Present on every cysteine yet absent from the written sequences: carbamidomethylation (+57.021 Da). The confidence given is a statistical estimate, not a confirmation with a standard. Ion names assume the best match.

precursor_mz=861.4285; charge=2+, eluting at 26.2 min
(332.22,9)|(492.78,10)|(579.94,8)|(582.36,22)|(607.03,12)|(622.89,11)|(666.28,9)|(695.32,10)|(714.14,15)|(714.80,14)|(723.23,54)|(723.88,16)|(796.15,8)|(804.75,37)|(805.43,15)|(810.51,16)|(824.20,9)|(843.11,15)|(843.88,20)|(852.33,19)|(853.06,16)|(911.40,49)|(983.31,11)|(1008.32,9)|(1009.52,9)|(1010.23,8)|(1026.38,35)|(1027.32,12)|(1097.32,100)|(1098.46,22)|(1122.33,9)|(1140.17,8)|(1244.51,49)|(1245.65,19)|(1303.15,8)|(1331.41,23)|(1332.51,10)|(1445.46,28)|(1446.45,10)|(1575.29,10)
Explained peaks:
1097.32	y_10
723.23	y_13++
911.40	y_8
1244.51	y_11
804.75	y_14++
1026.38	y_9
1445.46	y_13
1331.41	y_12
1098.46	y_10 isotope
582.36	y_5
1245.65	y_11 isotope
852.33	prec-H2O++
607.03	b_5-H2O
622.89	y_11++
1332.51	y_12 isotope
1446.45	y_13 isotope
695.32	y_6
1122.33	b_10-H2O
332.22	y_3
1008.32	y_9-H2O
666.28	y_12++
824.20	y_7
1140.17	b_10
1010.23	b_9-NH3
Candidate peptides: {"IYNSFADSEIYSGKK": "99%"}
Chemical formula: C78H116N18O26 | Monoisotopic mass: 1720.8308 Da | Error: +6.8 ppm | Explained intensity: 74% | Cleavages seen: 11 of 14 | Protein match: Putative dehydrogenase (C8U37_11045, A0A2T5IJY0) | Species: Trichococcus patagoniensis | Measured neutral mass: 1720.842 Da | Order taken from the database: Y11-S12, G13-K15

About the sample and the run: The sample was prepared from Trichococcus patagoniensis. The sample: strain: DSM 18806T; material: cells; treatment: growth at 0 °C; extract: French press lysate, in-gel tryptic digest; fraction: gel slice c. The digesting enzyme was trypsin. Run on LTQ Orbitrap, fragmented with CID. Expect fragment mass errors of up to 0.5 m/z.